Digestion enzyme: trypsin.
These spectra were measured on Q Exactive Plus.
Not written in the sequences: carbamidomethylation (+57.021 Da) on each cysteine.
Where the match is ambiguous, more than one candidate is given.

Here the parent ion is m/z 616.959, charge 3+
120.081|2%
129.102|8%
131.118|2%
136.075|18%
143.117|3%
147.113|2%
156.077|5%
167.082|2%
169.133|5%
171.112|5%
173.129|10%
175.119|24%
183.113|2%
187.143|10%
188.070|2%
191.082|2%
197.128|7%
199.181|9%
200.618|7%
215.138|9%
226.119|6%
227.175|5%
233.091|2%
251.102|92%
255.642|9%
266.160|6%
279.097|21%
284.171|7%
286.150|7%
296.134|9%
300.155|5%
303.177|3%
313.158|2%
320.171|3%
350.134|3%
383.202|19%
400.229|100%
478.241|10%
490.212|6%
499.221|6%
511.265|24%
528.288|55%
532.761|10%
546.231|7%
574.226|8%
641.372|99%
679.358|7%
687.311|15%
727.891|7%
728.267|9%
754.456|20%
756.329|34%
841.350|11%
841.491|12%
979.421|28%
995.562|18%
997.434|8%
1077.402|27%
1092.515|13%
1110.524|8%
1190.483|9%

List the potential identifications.
DYASHLS(ph)PGSIIQPQR
Probability: 99%

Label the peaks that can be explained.
Y immonium = 136.075 | y1 = 175.119 | internal II-CO = 199.181 | y3^2 = 200.618 | internal QP = 226.119 | internal II = 227.175 | a2 = 251.102 | b2 = 279.097 | y2-NH3 = 286.150 | internal ASH = 296.134 | y2 = 303.177 | b3 = 350.134 | y3-NH3 = 383.202 | y3 = 400.229 | b10-H3PO4^2 = 499.221 | y4-NH3 = 511.265 | y4 = 528.288 | a5 = 546.231 | b5 = 574.226 | y5 = 641.372 | b6 = 687.311 | y6 = 754.456 | b7-H3PO4 = 756.329 | y7 = 841.491 | y9 = 995.562 | b10-H3PO4 = 997.434 | b10-H2O = 1077.402 | b11-H3PO4 = 1110.524 | b11-H2O = 1190.483

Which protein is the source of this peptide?
Nuclear receptor corepressor 2 (NCOR2, Q9Y618), residues 48 to 63.

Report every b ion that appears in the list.
b2, b3, b5 and b6.